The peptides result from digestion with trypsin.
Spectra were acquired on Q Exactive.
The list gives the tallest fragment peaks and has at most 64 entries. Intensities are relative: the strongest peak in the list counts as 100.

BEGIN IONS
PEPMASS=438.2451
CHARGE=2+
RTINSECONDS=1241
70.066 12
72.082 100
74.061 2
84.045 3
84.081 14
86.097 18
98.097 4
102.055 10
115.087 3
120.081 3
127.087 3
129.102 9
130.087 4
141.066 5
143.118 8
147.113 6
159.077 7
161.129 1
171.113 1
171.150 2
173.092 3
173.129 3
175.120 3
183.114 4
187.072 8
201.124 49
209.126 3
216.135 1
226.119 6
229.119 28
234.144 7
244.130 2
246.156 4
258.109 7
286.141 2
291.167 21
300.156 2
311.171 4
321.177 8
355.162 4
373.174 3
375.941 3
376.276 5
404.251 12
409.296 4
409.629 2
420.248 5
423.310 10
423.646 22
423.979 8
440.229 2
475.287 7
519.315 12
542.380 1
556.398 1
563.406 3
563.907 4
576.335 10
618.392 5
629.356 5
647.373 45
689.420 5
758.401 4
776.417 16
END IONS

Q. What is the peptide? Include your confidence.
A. {"VEATAIGSK": 0.99}

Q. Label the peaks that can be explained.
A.
* 147.11 = y1
* 234.14 = y2
* 291.17 = y3
* 404.25 = y4
* 475.29 = y5
* 576.34 = y6
* 647.37 = y7
* 776.42 = y8
* 229.12 = b2
* 300.16 = b3
* 129.10 = y1-H2O
* 130.09 = y1-NH3
* 216.14 = y2-H2O
* 758.40 = y8-H2O
* 201.12 = a2
* 143.12 = internal IG-CO
* 171.11 = internal IG
* 173.09 = internal AT
* 226.12 = internal ATA-H2O
* 244.13 = internal ATA
* 373.17 = internal EATA
* 72.08 = imm. V
* 74.06 = imm. T
* 84.05 = imm. E-H2O
* 84.08 = imm. K-NH3
* 86.10 = imm. L/I
* 102.06 = imm. E

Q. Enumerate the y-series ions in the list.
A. y1, y2, y3, y4, y5, y6, y7 and y8.

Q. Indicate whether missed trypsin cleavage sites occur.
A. Count: 0.

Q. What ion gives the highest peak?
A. The peak at m/z 72.082 is imm. V: the immonium ion of valine.

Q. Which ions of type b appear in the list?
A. b2 and b3.